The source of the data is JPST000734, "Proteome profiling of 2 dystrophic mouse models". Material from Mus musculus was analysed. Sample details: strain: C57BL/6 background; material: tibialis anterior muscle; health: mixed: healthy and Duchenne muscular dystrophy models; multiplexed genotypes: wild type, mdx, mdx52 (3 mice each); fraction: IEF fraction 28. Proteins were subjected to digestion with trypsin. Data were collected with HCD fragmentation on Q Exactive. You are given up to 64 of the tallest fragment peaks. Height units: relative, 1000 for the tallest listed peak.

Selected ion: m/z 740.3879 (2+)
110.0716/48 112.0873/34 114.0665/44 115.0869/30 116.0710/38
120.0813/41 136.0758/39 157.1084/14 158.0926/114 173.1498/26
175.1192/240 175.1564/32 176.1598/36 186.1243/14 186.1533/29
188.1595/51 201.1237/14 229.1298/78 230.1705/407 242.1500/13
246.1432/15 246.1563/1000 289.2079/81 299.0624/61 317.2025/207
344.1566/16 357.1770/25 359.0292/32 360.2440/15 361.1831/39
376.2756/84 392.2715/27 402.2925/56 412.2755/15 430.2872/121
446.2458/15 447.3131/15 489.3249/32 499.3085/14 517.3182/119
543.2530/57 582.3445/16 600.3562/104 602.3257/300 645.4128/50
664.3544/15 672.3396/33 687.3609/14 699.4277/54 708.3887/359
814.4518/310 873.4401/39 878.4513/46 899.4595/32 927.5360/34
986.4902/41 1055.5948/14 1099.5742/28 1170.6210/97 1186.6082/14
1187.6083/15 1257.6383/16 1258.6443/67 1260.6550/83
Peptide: (+229.16)-SLSM(+15.99)VDLQDAR
ID confidence: 99%
Not ruled out: none close
Mods: a TMT 6/10/11-plex tag on the N-terminus and oxidation on M4; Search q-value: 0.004; Protein: Disabled homolog 2-interacting protein (Dab2ip, Q3UHC7)
Annotated peaks:
112.0873 Imm-R-NH3
157.1084 y1-H2O
158.0926 y1-NH3
175.1192 y1
201.1237 LS internal
229.1298 y2-NH3
230.1705 cleaved tag
242.1500 LQ internal
246.1563 y2
289.2079 a1
317.2025 b1
344.1566 y3-NH3
357.1770 DLQ internal
361.1831 y3
402.2925 a2
412.2755 b2-H2O
430.2872 b2
489.3249 a3
499.3085 b3-H2O
517.3182 b3
600.3562 b4-CH4SO
602.3257 y5
664.3544 b4
699.4277 b5-CH4SO
708.3887 precursor-CH4SO++
814.4518 b6-CH4SO
878.4513 b6
899.4595 y8-CH4SO
927.5360 b7-CH4SO
986.4902 y9-CH4SO
1055.5948 b8-CH4SO
1099.5742 y10-CH4SO
1170.6210 b9-CH4SO